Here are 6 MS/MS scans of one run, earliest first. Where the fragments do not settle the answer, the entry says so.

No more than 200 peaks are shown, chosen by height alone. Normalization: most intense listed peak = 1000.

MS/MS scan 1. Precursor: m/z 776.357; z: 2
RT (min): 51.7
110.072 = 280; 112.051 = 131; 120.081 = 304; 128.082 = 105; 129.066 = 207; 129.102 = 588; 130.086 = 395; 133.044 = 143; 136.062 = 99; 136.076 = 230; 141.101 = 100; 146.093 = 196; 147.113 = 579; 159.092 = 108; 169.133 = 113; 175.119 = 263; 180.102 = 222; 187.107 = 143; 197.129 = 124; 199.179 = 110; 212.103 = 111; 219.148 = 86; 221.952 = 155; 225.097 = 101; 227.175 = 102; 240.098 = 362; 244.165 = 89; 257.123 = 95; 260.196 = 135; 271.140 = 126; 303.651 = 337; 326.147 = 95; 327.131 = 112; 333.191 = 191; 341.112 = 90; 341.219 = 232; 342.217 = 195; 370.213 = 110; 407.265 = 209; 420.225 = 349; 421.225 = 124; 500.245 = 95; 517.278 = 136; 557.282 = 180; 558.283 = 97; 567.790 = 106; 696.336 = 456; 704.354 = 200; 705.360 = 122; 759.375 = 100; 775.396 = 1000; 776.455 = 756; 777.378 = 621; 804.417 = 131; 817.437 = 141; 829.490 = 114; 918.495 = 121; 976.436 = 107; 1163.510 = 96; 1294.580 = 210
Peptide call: QQSC(+57.02)ETLFHSWK picked at isotope +1 (very high)
PTMs: carbamidomethylation on C4
Theoretical neutral mass: 1549.6984 Da
Protein: Midasin (MDN1, Q9NU22)
Precursor neutral mass: 1550.699 Da (M+1 peak)
What each peak is:
- imm H, 110.07
- imm F, 120.08
- y1-H2O, 129.10
- y1-NH3, 130.09
- imm C(cam), 133.04
- y1, 147.11
- imm W, 159.09
- b2-NH3, 240.10
- b2, 257.12
- b3-H2O, 326.15
- b3-NH3, 327.13
- y2, 333.19
- y3, 420.23
- y3 isotope, 421.23
- y4, 557.28
- y4 isotope, 558.28
- y5, 704.35
- y5 isotope, 705.36
- y6, 817.44
- y7, 918.50
- b8-H2O, 976.44
- y10, 1294.58

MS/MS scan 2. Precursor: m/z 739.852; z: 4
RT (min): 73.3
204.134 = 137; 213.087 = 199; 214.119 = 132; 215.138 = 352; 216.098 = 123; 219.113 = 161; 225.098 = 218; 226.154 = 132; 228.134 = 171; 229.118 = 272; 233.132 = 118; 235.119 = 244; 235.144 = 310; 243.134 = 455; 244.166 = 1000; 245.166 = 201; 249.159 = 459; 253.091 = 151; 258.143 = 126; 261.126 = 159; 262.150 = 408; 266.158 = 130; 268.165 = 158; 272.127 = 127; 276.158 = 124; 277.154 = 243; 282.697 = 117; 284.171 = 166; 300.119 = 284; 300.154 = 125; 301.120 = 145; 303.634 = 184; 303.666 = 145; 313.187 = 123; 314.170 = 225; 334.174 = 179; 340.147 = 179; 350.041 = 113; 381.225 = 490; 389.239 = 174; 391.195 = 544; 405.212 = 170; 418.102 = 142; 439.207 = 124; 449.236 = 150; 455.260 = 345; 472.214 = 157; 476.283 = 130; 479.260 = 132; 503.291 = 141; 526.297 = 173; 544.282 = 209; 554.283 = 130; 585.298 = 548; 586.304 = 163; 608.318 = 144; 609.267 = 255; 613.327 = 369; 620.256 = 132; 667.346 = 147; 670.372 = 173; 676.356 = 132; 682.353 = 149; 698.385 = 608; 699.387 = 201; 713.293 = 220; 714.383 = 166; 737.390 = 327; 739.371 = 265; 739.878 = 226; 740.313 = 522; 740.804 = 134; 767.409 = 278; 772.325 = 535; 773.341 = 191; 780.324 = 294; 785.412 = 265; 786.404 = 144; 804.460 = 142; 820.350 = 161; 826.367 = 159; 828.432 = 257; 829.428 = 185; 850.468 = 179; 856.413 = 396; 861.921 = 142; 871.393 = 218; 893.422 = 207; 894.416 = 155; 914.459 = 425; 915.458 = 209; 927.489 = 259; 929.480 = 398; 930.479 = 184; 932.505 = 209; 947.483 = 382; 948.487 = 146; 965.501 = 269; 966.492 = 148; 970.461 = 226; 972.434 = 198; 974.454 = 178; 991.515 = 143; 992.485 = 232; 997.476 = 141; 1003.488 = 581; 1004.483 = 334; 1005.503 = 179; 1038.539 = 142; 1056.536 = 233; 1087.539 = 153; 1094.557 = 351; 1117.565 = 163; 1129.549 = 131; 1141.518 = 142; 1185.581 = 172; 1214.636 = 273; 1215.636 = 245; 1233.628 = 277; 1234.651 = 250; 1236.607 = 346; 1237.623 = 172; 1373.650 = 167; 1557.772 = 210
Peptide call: ERDALLSETAFSM(+15.99)NSTEENSLSHLEK picked at isotope +2 (high)
PTMs: oxidation on M13
Theoretical neutral mass: 2953.3611 Da
Protein: Golgin subfamily B member 1 (GOLGB1, Q14789)
Precursor neutral mass: 2955.379 Da (M+2 peak)
What each peak is:
- y2-H2O, 258.14
- y2, 276.16
- y3, 389.24
- b4, 472.21
- y4, 526.30
- b5, 585.30
- b5 isotope, 586.30
- y5, 613.33
- b6, 698.39
- b6 isotope, 699.39
- b7-H2O, 767.41
- b7, 785.41
- b15-NH3^2+, 826.37
- b8, 914.46
- b8 isotope, 915.46
- y8, 927.49
- y9, 1056.54
- y10, 1185.58
- b11, 1233.63
- y12, 1373.65

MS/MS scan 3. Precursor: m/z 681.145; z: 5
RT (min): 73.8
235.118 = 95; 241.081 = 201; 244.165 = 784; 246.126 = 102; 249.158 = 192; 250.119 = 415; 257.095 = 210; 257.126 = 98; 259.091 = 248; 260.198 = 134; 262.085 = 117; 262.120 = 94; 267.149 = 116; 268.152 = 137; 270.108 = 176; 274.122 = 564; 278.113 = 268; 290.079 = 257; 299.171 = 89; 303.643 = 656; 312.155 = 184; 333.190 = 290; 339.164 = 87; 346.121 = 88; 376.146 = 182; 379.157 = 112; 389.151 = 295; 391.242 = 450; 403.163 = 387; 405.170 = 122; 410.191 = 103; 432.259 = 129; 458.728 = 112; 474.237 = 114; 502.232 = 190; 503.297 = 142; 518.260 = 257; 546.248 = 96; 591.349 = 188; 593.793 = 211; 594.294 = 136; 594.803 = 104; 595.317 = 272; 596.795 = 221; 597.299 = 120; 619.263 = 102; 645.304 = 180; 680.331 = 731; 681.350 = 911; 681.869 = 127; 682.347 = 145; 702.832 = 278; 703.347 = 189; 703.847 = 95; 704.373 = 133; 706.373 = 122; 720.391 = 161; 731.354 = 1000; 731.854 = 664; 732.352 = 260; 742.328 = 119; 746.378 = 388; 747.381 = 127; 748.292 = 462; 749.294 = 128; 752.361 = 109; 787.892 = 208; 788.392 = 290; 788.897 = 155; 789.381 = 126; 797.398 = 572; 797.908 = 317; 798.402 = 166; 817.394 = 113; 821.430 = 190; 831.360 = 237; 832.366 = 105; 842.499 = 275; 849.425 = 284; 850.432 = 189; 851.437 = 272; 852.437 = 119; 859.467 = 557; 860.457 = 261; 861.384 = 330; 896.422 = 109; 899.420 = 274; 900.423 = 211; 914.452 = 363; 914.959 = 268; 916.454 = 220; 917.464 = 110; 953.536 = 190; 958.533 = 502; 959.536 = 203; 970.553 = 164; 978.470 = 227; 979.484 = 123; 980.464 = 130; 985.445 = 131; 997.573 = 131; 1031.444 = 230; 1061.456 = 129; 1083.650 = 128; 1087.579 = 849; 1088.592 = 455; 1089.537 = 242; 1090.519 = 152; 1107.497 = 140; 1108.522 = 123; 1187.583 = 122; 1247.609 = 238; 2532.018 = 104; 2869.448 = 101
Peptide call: ADFREPN(+0.98)AEVPRPIPHIGPDYIPTEEERR (moderate)
Precursor neutral mass: 3400.689 Da
What each peak is:
- int. GPD, 270.11
- int. PDY, 376.15
- y7^2+, 458.73
- y9^2+, 596.80
- y9^2+ isotope, 597.30
- y10-H2O^2+, 645.30
- y11^2+, 702.83
- y12^2+, 731.35
- y12^2+ isotope, 731.85
- y12^2+ 2nd isotope, 732.35
- y13^2+, 787.89
- b14-H2O^2+, 788.39
- b14-H2O^2+ isotope, 788.90
- b14^2+, 797.40
- b7, 831.36
- b7 isotope, 832.37
- y15-NH3^2+, 896.42
- y7-NH3, 899.42
- y7-NH3 isotope, 900.42
- b16^2+, 914.45
- b16^2+ isotope, 914.96
- y7, 916.45
- y7 isotope, 917.46
- b9, 1031.44

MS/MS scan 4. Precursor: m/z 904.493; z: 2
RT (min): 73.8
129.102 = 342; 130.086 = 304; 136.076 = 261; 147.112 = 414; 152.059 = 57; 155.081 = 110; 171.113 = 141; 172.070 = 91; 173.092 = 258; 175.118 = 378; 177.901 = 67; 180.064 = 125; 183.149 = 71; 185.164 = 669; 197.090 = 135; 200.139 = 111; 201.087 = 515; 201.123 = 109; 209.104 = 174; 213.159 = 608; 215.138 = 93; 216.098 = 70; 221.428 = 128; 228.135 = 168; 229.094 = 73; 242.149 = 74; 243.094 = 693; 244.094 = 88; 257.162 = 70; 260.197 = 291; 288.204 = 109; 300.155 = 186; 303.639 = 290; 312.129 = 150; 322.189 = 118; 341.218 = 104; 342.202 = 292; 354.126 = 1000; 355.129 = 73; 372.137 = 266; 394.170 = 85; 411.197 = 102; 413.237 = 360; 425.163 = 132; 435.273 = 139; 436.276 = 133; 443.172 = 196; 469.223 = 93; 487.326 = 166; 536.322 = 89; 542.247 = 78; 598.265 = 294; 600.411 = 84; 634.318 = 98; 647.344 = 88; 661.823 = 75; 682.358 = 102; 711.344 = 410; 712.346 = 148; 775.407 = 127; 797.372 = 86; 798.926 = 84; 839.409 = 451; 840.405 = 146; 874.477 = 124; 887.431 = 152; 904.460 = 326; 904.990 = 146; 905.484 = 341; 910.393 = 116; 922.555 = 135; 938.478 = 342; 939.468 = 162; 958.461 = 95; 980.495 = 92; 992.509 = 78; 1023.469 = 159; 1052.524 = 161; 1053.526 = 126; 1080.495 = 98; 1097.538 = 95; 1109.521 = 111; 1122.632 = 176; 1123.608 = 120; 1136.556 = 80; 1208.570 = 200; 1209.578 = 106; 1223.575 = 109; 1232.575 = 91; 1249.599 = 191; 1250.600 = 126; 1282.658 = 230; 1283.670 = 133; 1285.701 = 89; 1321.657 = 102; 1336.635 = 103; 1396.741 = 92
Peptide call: LVEALC(+57.02)AEH(+57.02)QINLIK (moderate)
Precursor neutral mass: 1806.971 Da
What each peak is:
- y1-H2O, 129.10
- y1-NH3, 130.09
- y1, 147.11
- a2, 185.16
- b2, 213.16
- y2, 260.20
- int. VEA, 300.16
- int. INL, 341.22
- b3, 342.20
- b4, 413.24
- y4, 487.33
- y5, 600.41
- y7, 922.56
- a9, 1052.52
- a9 isotope, 1053.53
- b9, 1080.50
- y9, 1122.63
- b10, 1208.57
- b10 isotope, 1209.58
- y10, 1282.66
- y10 isotope, 1283.67
- b11, 1321.66

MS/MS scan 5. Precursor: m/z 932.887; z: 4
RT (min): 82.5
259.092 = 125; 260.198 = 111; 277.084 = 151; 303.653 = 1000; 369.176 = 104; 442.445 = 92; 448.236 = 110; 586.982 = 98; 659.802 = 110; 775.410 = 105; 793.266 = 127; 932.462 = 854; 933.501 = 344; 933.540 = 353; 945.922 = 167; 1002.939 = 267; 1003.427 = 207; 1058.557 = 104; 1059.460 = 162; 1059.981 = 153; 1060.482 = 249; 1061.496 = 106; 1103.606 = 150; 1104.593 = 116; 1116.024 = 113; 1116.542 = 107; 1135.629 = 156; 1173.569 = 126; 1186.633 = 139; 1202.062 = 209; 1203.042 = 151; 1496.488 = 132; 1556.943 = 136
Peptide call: M(+15.99)ESEGGADDSAEEGDLLDDDDNEDRGDDQLELIK picked at isotope +2 (low)
Precursor neutral mass: 3727.519 Da (M+2 peak)
What each peak is:
- y2, 260.20
- b2, 277.08
- b8, 793.27
- y17^2+, 1002.94
- y18^2+, 1059.46
- y19^2+, 1116.02
- y10, 1186.63
- y21^2+, 1202.06
- b15, 1496.49

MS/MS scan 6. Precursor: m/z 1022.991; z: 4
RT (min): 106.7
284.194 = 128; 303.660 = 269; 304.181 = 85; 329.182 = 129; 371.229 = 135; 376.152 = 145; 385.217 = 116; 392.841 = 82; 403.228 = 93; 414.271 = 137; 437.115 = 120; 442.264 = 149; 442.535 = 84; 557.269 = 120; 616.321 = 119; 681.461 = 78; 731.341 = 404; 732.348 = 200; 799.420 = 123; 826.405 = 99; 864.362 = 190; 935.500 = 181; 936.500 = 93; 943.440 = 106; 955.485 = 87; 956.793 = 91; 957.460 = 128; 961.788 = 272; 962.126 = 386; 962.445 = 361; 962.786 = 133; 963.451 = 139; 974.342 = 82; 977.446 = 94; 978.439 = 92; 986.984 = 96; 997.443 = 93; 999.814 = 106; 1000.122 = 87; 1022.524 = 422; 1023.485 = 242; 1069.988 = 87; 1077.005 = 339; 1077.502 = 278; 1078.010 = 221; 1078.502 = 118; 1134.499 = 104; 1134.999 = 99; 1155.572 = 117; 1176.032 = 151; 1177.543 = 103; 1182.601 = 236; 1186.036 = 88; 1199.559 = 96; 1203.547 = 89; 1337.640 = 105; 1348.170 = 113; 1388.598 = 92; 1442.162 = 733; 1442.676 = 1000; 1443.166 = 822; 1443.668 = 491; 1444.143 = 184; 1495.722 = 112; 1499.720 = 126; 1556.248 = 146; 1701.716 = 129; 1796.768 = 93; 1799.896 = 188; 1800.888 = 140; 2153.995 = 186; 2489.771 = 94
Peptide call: VM(+15.99)EC(+57.02)LASGILLPGGPGLHDPC(+57.02)ERDPTDALSYMTIQQK picked at isotope +3 (high)
PTMs: oxidation on M2, carbamidomethylation on C4 and carbamidomethylation on C21
Theoretical neutral mass: 4084.9366 Da
Protein: Spermatid perinuclear RNA-binding protein (STRBP, Q96SI9)
Precursor neutral mass: 4087.935 Da (M+3 peak)
What each peak is:
- int. GIL, 284.19
- int. LASG, 329.18
- int. SGIL, 371.23
- b3, 376.15
- y3-H2O, 385.22
- y3, 403.23
- int. M(+15.99)EC(+57.02), 437.12
- b8, 864.36
- y26^3+, 961.79
- y26^3+ isotope, 962.13
- b9, 977.45
- y18^2+, 1077.01
- y18^2+ isotope, 1077.50
- y18^2+ 2nd isotope, 1078.01
- y18^2+ 3rd isotope, 1078.50
- y19^2+, 1134.50
- y19^2+ isotope, 1135.00
- y10, 1182.60
- y26^2+, 1442.16
- y26^2+ isotope, 1442.68
- y26^2+ 2nd isotope, 1443.17
- y26^2+ 3rd isotope, 1443.67
- b27-NH3^2+, 1444.14
- y13, 1495.72

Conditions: Species in the dataset: Caenorhabditis elegans and Homo sapiens. Worm lysates were used for GFP-Trap or UV-crosslinked biotinylated-probe mRNA pull-down. Bound proteins were digested on-bead with the iST kit (trypsin) and measured label-free on a Q Exactive HF. The digesting enzyme was trypsin. Recorded with HCD fragmentation (instrument: Q Exactive HF).